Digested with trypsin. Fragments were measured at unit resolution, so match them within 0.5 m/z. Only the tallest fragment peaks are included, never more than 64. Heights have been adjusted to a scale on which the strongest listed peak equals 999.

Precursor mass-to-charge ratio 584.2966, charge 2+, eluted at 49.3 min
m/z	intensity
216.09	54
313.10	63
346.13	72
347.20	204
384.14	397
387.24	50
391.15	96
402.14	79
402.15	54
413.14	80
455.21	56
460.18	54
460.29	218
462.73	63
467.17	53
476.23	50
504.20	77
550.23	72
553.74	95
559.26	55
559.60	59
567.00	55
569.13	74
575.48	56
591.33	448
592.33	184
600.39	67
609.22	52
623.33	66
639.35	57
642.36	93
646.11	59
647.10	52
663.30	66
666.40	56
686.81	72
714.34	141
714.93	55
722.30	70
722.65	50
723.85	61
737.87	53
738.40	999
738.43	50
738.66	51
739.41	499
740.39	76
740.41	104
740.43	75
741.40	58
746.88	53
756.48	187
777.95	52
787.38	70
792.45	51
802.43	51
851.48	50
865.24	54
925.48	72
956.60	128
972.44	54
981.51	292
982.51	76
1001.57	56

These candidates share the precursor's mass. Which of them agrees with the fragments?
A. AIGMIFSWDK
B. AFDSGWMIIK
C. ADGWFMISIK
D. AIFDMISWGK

Answer: C
Match counts for b and y ions: 0 for A, 2 for B, 6 for C and 1 for D.

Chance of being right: 0.99
Peak annotations: {"a3": 216.09, "y3": 347.20, "a4": 402.14, "y4": 460.29, "y7²⁺": 462.73, "b5-H2O": 559.26, "y5": 591.33, "y5 isotope": 592.33, "y6": 738.40, "y8": 981.51, "y8 isotope": 982.51}